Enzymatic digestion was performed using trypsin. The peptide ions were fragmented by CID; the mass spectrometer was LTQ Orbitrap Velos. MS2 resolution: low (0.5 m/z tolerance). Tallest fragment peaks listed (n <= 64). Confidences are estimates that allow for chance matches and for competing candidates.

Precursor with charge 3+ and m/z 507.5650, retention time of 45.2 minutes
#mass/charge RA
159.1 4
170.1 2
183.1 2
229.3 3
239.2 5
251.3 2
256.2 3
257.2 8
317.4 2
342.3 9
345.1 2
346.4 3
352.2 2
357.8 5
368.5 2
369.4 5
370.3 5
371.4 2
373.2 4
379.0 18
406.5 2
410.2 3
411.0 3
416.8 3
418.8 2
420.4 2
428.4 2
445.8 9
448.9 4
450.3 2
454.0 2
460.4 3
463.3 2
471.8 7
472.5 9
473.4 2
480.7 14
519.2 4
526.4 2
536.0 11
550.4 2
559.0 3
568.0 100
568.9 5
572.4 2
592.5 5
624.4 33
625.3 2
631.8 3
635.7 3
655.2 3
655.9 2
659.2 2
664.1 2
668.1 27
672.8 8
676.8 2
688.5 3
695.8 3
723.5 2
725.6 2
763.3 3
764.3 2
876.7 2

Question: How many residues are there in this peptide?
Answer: 12 residues in total.

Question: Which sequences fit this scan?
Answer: WSLPM(ox)AM(ox)SIC(cam)HR (0.99)

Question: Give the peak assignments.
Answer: 257.2 b2-NH3; 369.4 b3-H2O; 379.0 y9+++; 445.8 y7++ or y11+++; 472.5 y3; 473.4 y3 iso1; 568.0 y9++; 624.4 y10++; 668.1 y11++

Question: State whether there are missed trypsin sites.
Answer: Missed cleavages: none.

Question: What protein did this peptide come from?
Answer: Succinate dehydrogenase cytochrome b560 subunit, mitochondrial (SDHC, D0VWV4), residues 61 to 72.

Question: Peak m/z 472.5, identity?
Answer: m/z 472.5 represents y3, namely the last 3 residues (CHR), charge 1+.